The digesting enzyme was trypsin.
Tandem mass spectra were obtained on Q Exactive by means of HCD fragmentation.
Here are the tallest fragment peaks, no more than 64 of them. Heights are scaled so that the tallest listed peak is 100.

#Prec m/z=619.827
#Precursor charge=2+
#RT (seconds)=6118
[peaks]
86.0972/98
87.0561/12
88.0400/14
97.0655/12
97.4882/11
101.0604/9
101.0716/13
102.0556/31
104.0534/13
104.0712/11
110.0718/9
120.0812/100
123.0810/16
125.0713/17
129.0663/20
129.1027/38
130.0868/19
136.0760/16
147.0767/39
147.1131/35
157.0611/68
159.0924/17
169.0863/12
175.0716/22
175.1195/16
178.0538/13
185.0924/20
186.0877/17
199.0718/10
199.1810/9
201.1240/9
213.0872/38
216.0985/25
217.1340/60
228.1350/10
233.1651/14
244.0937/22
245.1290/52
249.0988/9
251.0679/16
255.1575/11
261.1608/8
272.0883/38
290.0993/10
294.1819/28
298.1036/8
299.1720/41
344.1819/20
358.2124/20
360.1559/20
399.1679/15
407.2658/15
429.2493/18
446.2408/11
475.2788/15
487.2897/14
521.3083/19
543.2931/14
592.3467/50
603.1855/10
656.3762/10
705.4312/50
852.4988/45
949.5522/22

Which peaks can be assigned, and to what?
86.10 immonium L/I
87.06 immonium N
88.04 immonium D
120.08 immonium F
129.10 y1-H2O
130.09 y1-NH3
147.08 a2
147.11 y1
157.06 b2-H2O
175.07 b2
185.09 internal-DP-CO
186.09 internal-AN
213.09 internal-DP
217.13 internal-PF-CO
228.14 internal-NL
233.17 internal-FI-CO
245.13 internal-PF
261.16 internal-FI
272.09 b3-H2O
290.10 b3
294.18 y2
299.17 internal-IAN
358.21 internal-PFI
360.16 internal-DPF
407.27 y3
429.25 internal-PFIA
446.24 internal-FIAN
475.28 y8++
521.31 y4
543.29 internal-PFIAN
592.35 y5
656.38 internal-PFIANL
705.43 y6
852.50 y7
949.55 y8

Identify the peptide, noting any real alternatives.
SSDPFIANLFK (prob. 99%)

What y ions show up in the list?
y1, y2, y3, y4, y5, y6, y7 and y8.